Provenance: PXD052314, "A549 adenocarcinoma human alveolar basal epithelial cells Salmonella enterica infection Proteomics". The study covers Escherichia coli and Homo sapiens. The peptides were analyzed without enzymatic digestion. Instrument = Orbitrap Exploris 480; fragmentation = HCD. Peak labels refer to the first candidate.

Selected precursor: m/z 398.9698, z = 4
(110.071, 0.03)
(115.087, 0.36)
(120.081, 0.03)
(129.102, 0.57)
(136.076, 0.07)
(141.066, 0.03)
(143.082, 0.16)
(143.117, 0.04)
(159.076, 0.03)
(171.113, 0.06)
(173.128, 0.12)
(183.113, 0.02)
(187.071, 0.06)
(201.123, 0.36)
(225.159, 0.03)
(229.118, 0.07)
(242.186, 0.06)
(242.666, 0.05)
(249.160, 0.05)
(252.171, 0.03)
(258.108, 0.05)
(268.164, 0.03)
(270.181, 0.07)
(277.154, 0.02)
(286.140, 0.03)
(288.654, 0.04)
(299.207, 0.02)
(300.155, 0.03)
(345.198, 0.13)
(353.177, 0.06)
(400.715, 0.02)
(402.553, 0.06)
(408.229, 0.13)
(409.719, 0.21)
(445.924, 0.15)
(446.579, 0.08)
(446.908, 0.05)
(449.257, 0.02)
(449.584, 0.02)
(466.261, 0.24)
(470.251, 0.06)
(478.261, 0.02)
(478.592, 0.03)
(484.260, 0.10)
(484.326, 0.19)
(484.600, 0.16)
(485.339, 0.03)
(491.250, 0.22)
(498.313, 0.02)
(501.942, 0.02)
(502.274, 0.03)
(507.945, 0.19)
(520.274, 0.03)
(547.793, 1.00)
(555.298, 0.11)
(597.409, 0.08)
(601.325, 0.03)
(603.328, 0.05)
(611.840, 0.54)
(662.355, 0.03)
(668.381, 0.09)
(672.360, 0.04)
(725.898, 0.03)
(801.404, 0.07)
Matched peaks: [(345.198, "y6^2+"), (409.719, "y7^2+"), (466.261, "y8^2+"), (547.793, "y9^2+"), (611.840, "y10^2+"), (408.229, "y10^3+"), (668.381, "y11^2+"), (445.924, "y11^3+"), (725.898, "y12^2+"), (507.945, "y13^3+"), (143.082, "b2"), (258.108, "b3"), (662.355, "b6"), (498.313, "y4-NH3"), (601.325, "y5-NH3"), (672.360, "y6-NH3"), (801.404, "y7-NH3"), (400.715, "y7-H2O^2+"), (603.328, "y10-NH3^2+"), (115.087, "a2"), (159.076, "int(AD-CO)"), (187.071, "int(AD)"), (201.123, "int(DL-CO)"), (229.118, "int(DL)"), (242.186, "int(LK)"), (249.160, "int(YI-CO)"), (277.154, "int(YI)"), (300.155, "int(ADL)"), (520.274, "int(DLKY)"), (136.076, "Imm-Y")]
Leading candidate: AADLKYIEACARRI
ID confidence: 99%
Formula: C69H117N21O20S; Precursor mass error: -0.2 ppm; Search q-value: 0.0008; Taxon: Homo sapiens; Observed mass: 1591.850 Da; Stretches of unproven order: A9-I14